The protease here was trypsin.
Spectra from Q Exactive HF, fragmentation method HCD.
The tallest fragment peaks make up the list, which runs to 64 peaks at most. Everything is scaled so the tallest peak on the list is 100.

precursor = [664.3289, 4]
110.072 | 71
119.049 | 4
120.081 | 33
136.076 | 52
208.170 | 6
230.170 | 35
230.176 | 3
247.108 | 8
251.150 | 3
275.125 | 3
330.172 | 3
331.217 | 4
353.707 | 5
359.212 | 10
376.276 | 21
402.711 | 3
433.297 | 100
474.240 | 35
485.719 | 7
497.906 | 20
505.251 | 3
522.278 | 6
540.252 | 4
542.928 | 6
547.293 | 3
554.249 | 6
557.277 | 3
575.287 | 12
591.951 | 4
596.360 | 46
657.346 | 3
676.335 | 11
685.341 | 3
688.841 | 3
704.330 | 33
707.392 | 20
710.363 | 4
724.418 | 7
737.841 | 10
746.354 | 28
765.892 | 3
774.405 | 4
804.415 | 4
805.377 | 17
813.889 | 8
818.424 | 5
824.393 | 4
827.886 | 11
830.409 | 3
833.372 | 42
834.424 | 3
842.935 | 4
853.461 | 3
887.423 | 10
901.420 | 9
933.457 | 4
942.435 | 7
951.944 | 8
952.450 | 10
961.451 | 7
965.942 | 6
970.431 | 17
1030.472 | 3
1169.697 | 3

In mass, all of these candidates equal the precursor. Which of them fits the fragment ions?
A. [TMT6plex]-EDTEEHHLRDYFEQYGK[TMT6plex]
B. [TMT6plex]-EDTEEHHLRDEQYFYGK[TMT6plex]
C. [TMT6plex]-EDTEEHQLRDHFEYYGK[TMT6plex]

A ([TMT6plex]-EDTEEHHLRDYFEQYGK[TMT6plex]).

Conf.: 0.99
Ions assigned: [(110.072, "immonium H"), (120.081, "immonium F"), (136.076, "immonium Y"), (230.170, "whole tag"), (251.150, "HL internal"), (275.125, "HH internal"), (331.217, "a1"), (359.212, "b1"), (376.276, "y1"), (433.297, "y2"), (474.240, "b2"), (485.719, "b6++"), (497.906, "b10+++"), (522.278, "HLRD internal"), (547.293, "a3"), (554.249, "b7++"), (557.277, "b3-H2O"), (575.287, "b3"), (596.360, "y3"), (676.335, "a4"), (688.841, "b9++"), (704.330, "b4"), (707.392, "y4-NH3"), (724.418, "y4"), (737.841, "b10-NH3++"), (746.354, "b10++"), (765.892, "y10-NH3++"), (774.405, "y10++"), (805.377, "a5"), (827.886, "b11++"), (833.372, "b5"), (834.424, "y11-NH3++"), (842.935, "y11++"), (853.461, "y5"), (901.420, "b12++"), (942.435, "a6"), (965.942, "b13++"), (970.431, "b6")]